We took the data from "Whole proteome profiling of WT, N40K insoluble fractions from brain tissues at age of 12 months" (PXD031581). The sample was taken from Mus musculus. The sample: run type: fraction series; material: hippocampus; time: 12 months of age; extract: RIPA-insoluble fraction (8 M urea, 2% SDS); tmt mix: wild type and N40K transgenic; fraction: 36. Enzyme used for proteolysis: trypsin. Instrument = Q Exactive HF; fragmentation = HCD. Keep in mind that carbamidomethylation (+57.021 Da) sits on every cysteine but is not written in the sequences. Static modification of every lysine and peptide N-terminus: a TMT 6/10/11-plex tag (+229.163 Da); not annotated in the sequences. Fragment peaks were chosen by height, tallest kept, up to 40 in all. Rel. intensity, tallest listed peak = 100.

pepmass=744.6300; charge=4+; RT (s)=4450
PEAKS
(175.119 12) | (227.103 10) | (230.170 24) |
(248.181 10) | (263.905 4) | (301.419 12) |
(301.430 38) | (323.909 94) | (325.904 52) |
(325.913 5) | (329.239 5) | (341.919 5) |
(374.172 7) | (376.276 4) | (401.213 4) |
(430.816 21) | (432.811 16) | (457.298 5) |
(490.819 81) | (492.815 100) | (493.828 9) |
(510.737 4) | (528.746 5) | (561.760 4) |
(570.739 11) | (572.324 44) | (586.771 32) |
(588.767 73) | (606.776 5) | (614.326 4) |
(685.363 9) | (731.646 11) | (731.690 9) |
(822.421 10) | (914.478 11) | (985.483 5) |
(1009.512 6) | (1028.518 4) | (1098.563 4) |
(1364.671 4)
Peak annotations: 175.119: y1 +R, 401.213: y3 +PE, 614.326: y5 +NV, 685.363: y6 +A, 822.421: y7 +H, 985.483: y8 +Y, 1098.563: y9 +I, 1364.671: y11 +HE, 329.239: b1 +V, 457.298: b2 +Q, 572.324: b3 +D, 914.478: b6 +IND, 1028.518: b7 +N, 230.170: whole tag
Candidate peptides: {"VQDINDNPPEFLHEIYHANVPER": "99%"}
PTMs: only the fixed ones
Calculated mass: 2974.4776 Da
Precursor mass error: +4.5 ppm
Explained intensity: 19%
Cleavages seen: 13 of 22
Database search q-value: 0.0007
Protein's organism: Mus musculus
Order taken from the database: I4-D6, P8-L12, H13-E14, N19-V20, P21-E22